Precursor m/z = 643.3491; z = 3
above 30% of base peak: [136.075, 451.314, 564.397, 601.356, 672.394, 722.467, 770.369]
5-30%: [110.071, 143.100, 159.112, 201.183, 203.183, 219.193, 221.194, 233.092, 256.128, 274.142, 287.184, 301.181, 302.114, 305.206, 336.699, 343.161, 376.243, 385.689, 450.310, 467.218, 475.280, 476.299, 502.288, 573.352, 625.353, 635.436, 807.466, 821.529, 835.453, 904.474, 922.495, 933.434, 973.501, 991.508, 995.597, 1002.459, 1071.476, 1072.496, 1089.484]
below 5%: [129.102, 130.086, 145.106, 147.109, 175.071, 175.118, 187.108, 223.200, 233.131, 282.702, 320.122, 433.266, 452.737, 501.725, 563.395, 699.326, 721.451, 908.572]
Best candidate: [iTRAQ8plex]-AGS[Phospho]VAYSSVSAIK[iTRAQ8plex]
P(correct): 99%
Other candidates: n/a
Formula: C68[13C]14H139N20[15N]2O28P; Intensity explained: 67%; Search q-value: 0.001; Source protein: ABC transmembrane type-1 domain-containing protein (PTTT1_LOCUS41028, A0A8J9TUR2); Position in protein: 226-238; Protein's organism: Phaeodactylum tricornutum; Precursor neutral mass: 1927.025 Da; Residues the ladder does not order: S3-V4
Assigned peaks:
136.075: immonium Y
451.314: y1
770.369: b5
722.467: y4
672.394: b5-H3PO4
564.397: y2
601.356: b4-H3PO4
635.436: y3
835.453: b6-H3PO4
933.434: b6
502.288: b3-H3PO4
1089.484: b8-H2O
376.243: b1
1002.459: b7-H2O
821.529: y5
159.112: int. SV-CO
922.495: b7-H3PO4
995.597: y7
175.071: int. SS
908.572: y6
282.702: y2²⁺
187.108: int. SV
699.326: b4
433.266: b2

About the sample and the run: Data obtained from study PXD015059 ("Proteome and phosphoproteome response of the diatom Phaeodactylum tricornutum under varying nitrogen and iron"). Species: Phaeodactylum tricornutum. Sample details: material: cells. The digestion used trypsin. MS/MS acquired on LTQ Orbitrap Velos.